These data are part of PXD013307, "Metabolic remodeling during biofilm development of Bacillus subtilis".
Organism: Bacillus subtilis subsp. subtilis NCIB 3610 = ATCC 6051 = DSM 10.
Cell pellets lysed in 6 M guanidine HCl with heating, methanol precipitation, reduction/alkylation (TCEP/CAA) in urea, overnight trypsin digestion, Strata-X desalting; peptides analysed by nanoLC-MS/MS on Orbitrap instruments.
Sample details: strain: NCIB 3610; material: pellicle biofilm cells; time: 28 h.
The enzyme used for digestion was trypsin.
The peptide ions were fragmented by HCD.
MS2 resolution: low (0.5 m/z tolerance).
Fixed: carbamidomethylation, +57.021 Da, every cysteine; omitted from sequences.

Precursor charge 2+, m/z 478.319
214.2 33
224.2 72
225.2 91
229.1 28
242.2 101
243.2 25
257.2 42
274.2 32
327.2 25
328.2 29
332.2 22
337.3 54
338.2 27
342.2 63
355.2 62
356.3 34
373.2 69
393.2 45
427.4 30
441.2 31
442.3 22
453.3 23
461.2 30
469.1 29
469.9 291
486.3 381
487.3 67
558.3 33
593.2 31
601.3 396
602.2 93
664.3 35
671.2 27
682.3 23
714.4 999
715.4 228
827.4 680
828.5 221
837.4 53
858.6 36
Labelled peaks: 214.2 is a2 | 224.2 is b2-18 | 225.2 is b2-17 | 242.2 is b2 | 257.2 is y2-17 | 274.2 is y2 | 327.2 is a3 | 337.3 is b3-18 | 373.2 is y3 | 453.3 is b4-17 | 486.3 is y4 | 487.3 is y4 13C | 601.3 is y5 | 602.2 is y5 13C | 682.3 is b6 | 714.4 is y6 | 715.4 is y6 13C | 827.4 is y7 | 828.5 is y7 13C
ID: KLIDLVVR 99%
Mods: none
Calculated mass: 954.6226 Da
Share of listed intensity explained: 79%
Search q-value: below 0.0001
Neutral mass: 954.623 Da